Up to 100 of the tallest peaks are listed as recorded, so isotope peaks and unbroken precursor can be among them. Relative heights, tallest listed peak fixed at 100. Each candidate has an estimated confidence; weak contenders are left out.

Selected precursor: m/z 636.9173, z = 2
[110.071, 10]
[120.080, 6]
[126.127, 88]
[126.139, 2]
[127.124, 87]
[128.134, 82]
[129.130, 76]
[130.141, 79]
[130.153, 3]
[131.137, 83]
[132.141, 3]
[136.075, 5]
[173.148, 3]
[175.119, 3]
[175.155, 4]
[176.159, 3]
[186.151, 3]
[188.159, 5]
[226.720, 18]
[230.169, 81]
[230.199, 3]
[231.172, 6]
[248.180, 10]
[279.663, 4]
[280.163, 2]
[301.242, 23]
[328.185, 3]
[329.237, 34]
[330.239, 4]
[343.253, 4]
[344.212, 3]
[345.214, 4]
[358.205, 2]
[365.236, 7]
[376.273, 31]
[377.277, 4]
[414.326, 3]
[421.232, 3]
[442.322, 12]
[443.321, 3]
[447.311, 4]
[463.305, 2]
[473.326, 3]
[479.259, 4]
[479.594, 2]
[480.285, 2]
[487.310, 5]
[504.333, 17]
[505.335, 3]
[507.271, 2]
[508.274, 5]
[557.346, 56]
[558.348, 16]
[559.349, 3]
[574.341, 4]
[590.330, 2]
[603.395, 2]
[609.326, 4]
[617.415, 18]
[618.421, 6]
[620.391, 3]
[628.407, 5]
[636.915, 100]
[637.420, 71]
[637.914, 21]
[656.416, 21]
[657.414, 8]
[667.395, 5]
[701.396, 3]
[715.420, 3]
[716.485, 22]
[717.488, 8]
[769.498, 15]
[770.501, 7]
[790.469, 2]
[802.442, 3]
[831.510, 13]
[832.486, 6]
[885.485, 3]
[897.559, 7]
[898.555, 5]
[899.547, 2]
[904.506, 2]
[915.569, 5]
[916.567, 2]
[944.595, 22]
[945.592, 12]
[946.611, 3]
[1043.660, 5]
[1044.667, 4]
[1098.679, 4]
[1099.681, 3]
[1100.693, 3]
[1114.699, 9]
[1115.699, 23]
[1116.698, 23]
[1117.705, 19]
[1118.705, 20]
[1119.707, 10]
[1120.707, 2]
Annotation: 376.273 is y1 | 504.333 is y2 | 617.415 is y3 | 716.485 is y4 | 831.510 is y5 | 944.595 is y6 | 329.237 is b1 | 442.322 is b2 | 557.346 is b3 | 656.416 is b4 | 769.498 is b5 | 897.559 is b6 | 487.310 is y2-NH3 | 301.242 is a1 | 414.326 is a2 | 628.407 is prec-NH3^2 | 636.915 is prec^2 | 328.185 is internal LDV | 230.169 is intact tag | 126.127 is reporter | 127.124 is reporter | 128.134 is reporter | 129.130 is reporter | 130.141 is reporter | 131.137 is reporter | 132.141 is reporter+i | 231.172 is intact tag+i | 330.239 is b1+i | 377.277 is y1+i | 443.321 is b2+i | 505.335 is y2+i | 558.348 is b3+i | 559.349 is b3+2i | 618.421 is y3+i | 637.420 is prec^2+i | 637.914 is prec^2+2i | 657.414 is b4+i | 717.488 is y4+i | 770.501 is b5+i | 898.555 is b6+i | 899.547 is b6+2i | 945.592 is y6+i | 946.611 is y6+2i
ID: [+229.1629]-VLDVLQK[+229.1629]
Posterior probability: 0.99
Could also be: none
Formula: C53[13C]8H107N11[15N]2O15
Calculated monoisotopic mass: 1271.8219 Da
Bonds covered: 6 of 6
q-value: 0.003
Measured neutral mass: 1271.820 Da
Stretches of unproven order: none

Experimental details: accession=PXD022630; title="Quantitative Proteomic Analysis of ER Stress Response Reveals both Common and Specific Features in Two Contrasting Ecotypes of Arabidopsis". Organism of origin: Arabidopsis thaliana. Experimental condition: material: whole seedlings. Protease: trypsin. These are HCD spectra acquired on Q Exactive.